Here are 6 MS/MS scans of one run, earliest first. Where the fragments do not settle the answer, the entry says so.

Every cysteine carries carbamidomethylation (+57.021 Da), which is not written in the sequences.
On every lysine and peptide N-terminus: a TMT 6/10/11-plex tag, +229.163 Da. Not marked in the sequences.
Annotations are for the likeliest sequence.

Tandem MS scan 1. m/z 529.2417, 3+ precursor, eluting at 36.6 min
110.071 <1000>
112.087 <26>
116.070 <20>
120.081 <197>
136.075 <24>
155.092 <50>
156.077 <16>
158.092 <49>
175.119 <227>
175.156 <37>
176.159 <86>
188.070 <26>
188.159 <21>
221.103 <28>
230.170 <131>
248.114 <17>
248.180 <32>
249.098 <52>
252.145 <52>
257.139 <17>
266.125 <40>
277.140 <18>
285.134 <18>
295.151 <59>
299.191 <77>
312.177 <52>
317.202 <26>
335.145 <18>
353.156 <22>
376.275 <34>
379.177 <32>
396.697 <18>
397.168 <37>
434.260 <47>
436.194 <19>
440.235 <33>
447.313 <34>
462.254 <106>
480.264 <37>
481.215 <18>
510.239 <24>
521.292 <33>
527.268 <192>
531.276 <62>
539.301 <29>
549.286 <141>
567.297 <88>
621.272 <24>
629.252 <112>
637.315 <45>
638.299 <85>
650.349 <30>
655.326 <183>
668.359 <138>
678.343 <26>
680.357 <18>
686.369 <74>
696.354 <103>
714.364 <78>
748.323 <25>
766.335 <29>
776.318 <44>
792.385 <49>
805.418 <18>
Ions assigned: 175.119 y1, 312.177 y2, 440.235 y3, 527.268 y4, 655.326 y5, 792.385 y6, 396.697 y6^2, 397.168 b1, 158.092 y1-NH3, 295.151 y2-NH3, 510.239 y4-NH3, 637.315 y5-H2O, 638.299 y5-NH3, 462.254 b2-H3PO4, 549.286 b3-H3PO4, 629.252 b3-H2O, 696.354 b4-H3PO4, 776.318 b4-H2O, 257.139 internal FH-CO, 266.125 internal HQ, 285.134 internal FH, 335.145 internal HQS-H2O, 353.156 internal HQS, 481.215 internal HQSQ, 110.071 imm(H), 112.087 imm(R-NH3), 120.081 imm(F), 136.075 imm(Y), 230.170 whole tag
Possible identities: {"S(ph)YSFHQSQHR": "moderate, 65%", "SYS(ph)FHQSQHR": "very low, 35%"}

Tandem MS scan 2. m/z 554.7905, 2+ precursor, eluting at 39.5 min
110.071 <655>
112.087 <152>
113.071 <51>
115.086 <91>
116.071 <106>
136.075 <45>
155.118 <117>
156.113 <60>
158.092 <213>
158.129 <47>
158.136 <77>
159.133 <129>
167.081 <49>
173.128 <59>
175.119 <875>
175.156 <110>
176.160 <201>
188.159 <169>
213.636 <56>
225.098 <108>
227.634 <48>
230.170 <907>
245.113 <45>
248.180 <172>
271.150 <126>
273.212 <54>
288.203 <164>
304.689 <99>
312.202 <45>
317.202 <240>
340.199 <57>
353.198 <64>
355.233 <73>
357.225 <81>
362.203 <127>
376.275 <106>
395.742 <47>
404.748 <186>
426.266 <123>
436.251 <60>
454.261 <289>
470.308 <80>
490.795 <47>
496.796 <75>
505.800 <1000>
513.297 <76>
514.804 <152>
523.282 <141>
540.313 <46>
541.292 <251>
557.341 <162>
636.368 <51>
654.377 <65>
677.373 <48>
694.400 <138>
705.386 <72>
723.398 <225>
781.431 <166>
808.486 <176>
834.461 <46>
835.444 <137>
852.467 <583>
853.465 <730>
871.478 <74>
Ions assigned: 175.119 y1, 288.203 y2, 317.202 b1, 454.261 b2, 541.292 b3, 654.377 b4, 158.092 y1-NH3, 357.225 y3-H3PO4, 470.308 y4-H3PO4, 557.341 y5-H3PO4, 694.400 y6-H3PO4, 436.251 b2-H2O, 523.282 b3-H2O, 636.368 b4-H2O, 723.398 b5-H3PO4, 362.203 b5-H3PO4^2, 426.266 a2, 513.297 a3, 505.800 parent-H3PO4^2, 225.098 internal HS, 110.071 imm(H), 112.087 imm(R-NH3), 230.170 whole tag
Possible identities: {"SHSLS(ph)IR": "very high, 99%"}
Error: +2.1 ppm
Bond coverage: 6 of 6

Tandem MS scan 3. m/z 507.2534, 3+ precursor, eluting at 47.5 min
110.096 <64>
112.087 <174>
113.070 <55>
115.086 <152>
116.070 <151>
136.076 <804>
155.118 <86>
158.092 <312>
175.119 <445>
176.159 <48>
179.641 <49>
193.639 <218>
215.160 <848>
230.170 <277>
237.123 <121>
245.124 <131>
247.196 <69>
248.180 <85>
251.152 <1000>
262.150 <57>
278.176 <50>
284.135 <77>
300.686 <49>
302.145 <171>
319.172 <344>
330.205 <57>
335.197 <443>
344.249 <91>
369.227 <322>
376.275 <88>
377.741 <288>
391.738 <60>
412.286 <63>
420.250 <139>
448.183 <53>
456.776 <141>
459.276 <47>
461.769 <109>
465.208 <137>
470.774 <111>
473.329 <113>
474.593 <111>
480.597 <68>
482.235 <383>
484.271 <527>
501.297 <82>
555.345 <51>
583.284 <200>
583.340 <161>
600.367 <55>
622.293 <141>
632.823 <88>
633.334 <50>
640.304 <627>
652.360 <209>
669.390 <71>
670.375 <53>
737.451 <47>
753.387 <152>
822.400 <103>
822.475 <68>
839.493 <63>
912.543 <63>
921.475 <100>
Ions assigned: 175.119 y1, 262.150 y2, 319.172 y3, 482.235 y4, 583.284 y5, 640.304 y6, 753.387 y7, 193.639 b1^2, 501.297 b2, 251.152 b2^2, 600.367 b3, 300.686 b3^2, 158.092 y1-NH3, 245.124 y2-NH3, 302.145 y3-NH3, 465.208 y4-NH3, 622.293 y6-H2O, 921.475 y9-H3PO4, 484.271 b2-NH3, 583.340 b3-NH3, 669.390 b4-H3PO4, 335.197 b4-H3PO4^2, 391.738 b5-H3PO4^2, 839.493 b6-H3PO4, 420.250 b6-H3PO4^2, 470.774 b7-H3PO4^2, 474.593 parent-H3PO4^3, 112.087 imm(R-NH3), 136.076 imm(Y), 230.170 whole tag
Possible identities: {"RDVS(ph)LGTYGSR": "very high, 99%"}
Error: -0.7 ppm
Bond coverage: 10 of 10

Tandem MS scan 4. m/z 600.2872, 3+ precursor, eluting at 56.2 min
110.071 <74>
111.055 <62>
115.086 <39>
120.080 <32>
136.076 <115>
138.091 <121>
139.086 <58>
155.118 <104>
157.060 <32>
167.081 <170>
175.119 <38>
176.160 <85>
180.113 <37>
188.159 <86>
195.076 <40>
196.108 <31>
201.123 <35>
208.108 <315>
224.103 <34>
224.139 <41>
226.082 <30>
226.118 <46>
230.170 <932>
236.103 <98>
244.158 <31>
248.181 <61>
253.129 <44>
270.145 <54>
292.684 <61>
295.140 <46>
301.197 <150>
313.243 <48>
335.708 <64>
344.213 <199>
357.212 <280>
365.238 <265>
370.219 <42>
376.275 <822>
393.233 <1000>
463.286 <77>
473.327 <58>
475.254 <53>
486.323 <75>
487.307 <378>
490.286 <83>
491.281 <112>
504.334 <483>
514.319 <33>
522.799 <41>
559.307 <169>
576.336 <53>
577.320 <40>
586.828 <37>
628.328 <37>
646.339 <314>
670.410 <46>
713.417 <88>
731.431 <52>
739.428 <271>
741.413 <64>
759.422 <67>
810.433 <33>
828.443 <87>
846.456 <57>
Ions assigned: 376.275 y1, 504.334 y2, 301.197 y3^2, 393.233 b1, 490.286 b2, 577.320 b3, 486.323 y2-H2O, 487.307 y2-NH3, 244.158 y2-NH3^2, 292.684 y3-NH3^2, 670.410 y4-H3PO4, 335.708 y4-H3PO4^2, 559.307 b3-H2O, 646.339 b4-H3PO4, 759.422 b5-H3PO4, 846.456 b6-H3PO4, 365.238 a1, 201.123 internal IS, 226.118 internal PQ, 136.076 imm(Y), 230.170 whole tag
Possible identities: {"YPSS(ph)ISSS(ph)PQK": "low, 55%", "YPSSIS(ph)SS(ph)PQK": "very low, 15%", "YPS(ph)SISSS(ph)PQK": "very low, 10%", "YPSSISS(ph)S(ph)PQK": "very low, 10%"}

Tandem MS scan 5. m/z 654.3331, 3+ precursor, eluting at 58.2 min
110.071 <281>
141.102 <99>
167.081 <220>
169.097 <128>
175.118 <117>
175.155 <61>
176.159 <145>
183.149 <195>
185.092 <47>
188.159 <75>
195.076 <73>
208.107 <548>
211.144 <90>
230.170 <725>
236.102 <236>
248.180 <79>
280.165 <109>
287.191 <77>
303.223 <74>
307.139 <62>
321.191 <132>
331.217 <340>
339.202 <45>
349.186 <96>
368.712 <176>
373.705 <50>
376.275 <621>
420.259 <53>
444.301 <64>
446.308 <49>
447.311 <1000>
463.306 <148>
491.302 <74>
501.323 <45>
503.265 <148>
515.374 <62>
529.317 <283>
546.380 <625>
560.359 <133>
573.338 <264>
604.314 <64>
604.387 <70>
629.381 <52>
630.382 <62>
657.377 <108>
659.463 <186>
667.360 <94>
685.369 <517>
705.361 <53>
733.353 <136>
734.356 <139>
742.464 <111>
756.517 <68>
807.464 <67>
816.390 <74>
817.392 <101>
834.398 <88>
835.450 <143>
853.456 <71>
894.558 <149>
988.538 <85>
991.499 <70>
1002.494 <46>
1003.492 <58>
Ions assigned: 376.275 y1, 447.311 y2, 546.380 y3, 659.463 y4, 756.517 y5, 331.217 b1, 529.317 b3, 685.369 b5-H3PO4, 853.456 b7-H3PO4, 303.223 a1, 501.323 a3, 230.170 whole tag
Possible identities: {"TPTSS(ph)PASS(ph)PLVAK": "moderate, 65%", "TPTSS(ph)PAS(ph)SPLVAK": "very low, 15%", "TPTS(ph)SPASS(ph)PLVAK": "very low, 15%"}

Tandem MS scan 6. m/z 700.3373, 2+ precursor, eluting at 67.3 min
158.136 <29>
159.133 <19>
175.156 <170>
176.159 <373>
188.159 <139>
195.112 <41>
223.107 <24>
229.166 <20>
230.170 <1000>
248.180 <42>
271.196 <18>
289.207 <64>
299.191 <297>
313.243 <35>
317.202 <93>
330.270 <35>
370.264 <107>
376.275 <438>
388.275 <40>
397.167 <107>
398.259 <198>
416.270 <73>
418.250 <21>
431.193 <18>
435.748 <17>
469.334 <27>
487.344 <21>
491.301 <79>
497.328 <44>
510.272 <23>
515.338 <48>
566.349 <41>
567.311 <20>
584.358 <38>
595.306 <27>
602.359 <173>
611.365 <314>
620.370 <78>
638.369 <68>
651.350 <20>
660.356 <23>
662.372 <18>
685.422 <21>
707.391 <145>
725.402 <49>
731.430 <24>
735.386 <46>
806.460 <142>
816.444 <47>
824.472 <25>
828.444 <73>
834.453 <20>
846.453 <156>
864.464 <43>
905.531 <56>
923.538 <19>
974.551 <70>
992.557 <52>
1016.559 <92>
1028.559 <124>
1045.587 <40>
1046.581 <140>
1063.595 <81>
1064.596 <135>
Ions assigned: 376.275 y1, 491.301 y2, 638.369 y3, 397.167 b1, 595.306 b3, 707.391 y4-H3PO4, 806.460 y5-H3PO4, 905.531 y6-H3PO4, 398.259 b2-H3PO4, 497.328 b3-H3PO4, 567.311 a3, 651.350 parent-H3PO4^2, 230.170 whole tag
Possible identities: {"S(ph)VVS(ph)FDK": "very high, 99%"}
Error: -0.2 ppm
Bond coverage: 5 of 6

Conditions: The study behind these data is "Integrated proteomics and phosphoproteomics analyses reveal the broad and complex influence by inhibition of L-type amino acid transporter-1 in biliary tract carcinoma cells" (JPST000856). Organism of origin: Homo sapiens. Recorded for this sample: strain: KKU-100; material: biliary tract cancer cells; extract: IMAC phosphopeptide enrichment. The digest was prepared with trypsin. Measured on Q Exactive.